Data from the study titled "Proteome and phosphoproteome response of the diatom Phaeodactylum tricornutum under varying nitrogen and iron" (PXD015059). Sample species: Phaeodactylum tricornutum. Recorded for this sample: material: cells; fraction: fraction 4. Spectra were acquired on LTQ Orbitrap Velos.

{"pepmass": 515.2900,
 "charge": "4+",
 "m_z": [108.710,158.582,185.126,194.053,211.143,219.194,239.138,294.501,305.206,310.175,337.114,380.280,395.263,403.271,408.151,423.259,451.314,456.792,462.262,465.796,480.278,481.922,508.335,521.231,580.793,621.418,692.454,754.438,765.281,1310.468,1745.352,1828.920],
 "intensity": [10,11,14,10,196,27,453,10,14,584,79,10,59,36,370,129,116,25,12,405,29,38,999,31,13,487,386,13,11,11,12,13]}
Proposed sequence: no confident match
Observed mass: 2057.131 Da